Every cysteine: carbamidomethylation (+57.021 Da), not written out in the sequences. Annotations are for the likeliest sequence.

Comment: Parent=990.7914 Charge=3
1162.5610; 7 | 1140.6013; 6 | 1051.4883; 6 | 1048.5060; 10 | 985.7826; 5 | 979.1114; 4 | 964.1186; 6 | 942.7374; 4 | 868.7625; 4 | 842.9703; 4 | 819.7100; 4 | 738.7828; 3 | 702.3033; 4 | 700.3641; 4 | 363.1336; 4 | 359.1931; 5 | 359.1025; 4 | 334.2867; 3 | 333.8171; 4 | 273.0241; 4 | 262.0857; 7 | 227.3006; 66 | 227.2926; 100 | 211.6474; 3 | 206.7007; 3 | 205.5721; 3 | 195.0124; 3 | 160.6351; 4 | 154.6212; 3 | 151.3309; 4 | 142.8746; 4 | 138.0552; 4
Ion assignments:
y3 359.1931
y6 700.3641
y11 1140.6013
y19 2+ 1048.5060
y21 2+ 1162.5610
b2 262.0857
b3-NH3 359.1025
Possible sequences: {"M[Oxidation]NNGDVDLTSDRYSM[Oxidation]VGGNLVINNPDK": "weak, 60%", "none of these": "weak, 40%"}
Measured neutral mass: 2969.352 Da

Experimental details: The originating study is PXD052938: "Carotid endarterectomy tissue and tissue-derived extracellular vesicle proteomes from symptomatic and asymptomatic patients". Source organism: Homo sapiens. Proteolysis was carried out with trypsin. Fragmentation was carried out by HCD, with Orbitrap Exploris 480 as the instrument.